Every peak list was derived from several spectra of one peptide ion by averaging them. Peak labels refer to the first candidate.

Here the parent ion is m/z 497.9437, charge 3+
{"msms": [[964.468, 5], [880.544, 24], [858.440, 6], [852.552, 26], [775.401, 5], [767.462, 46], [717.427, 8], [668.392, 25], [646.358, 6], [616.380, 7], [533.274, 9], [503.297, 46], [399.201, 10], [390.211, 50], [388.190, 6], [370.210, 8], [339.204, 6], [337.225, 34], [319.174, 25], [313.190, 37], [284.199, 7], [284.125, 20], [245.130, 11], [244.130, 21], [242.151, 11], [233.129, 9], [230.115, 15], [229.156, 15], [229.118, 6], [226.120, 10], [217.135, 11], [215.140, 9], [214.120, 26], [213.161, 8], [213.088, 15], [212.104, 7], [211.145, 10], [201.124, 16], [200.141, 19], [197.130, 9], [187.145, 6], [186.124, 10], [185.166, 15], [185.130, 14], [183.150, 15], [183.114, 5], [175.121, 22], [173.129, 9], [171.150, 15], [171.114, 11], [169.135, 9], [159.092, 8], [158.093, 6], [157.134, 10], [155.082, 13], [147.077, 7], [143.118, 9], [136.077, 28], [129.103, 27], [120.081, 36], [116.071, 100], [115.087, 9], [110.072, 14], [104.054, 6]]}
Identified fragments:
175.121  y1
319.174  y3
390.211  y4
503.297  y5
616.380  y6
717.427  y7
242.151  b2
370.210  b3
533.274  b4
646.358  b5
775.401  b6
158.093  y1-NH3
858.440  b7-H2O
136.077  imm(Y)
Candidates:
#1 LQQYIETLLAGSR [firm, 99%]
Modifications: none
Formula: C66H110N18O21
Organism: Escherichia coli
Residues whose order the peaks leave open: L1-Q2, G11-S12

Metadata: The analysed material came from Escherichia coli. Precursors were fragmented using HCD.